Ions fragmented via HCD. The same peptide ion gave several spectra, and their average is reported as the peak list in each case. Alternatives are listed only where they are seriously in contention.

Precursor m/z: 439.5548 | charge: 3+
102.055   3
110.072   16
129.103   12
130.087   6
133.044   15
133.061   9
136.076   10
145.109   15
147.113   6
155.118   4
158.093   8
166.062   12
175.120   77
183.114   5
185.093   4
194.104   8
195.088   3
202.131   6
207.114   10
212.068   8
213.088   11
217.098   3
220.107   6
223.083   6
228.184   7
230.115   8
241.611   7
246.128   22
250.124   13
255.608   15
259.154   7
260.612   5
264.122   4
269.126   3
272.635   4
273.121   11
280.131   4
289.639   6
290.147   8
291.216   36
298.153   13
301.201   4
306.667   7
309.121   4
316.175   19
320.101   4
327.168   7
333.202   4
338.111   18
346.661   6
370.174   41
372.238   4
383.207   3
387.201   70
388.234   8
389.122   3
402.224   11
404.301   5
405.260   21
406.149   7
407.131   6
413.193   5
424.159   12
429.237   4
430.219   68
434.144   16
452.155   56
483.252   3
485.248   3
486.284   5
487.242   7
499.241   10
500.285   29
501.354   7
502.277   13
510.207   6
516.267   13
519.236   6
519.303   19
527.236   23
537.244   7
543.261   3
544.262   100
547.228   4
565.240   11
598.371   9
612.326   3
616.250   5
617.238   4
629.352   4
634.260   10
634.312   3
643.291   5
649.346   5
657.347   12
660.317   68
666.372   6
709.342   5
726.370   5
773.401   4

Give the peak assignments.
y1+ (175.120), y2+ (290.147), y3+ (387.201), y3++ (194.104), y4+ (500.285), y5+ (660.317), y6+ (773.401), b1+ (202.131), b2+ (316.175), b3+ (430.219), b4+ (544.262), b5+ (657.347), y1-NH3+ (158.093), y2-NH3+ (273.121), y3-NH3+ (370.174), y5-NH3+ (643.291), b3-NH3+ (413.193), b4-NH3+ (527.236), a3+ (402.224), a4+ (516.267), a5+ (629.352), int(PD-CO) (185.093), int(PD) (213.088), C(cam) immonium (133.044), cleaved tag (145.109)

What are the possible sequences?
- (itraq4)-GNNNIC(cam)IPDR 0.99

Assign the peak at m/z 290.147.
The peak at m/z 290.147 is assigned to y2+, which represents the last 2 residues (DR), charge 1+.

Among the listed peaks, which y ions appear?
y1, y2, y3, y4, y5 and y6.

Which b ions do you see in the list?
b1, b2, b3, b4 and b5.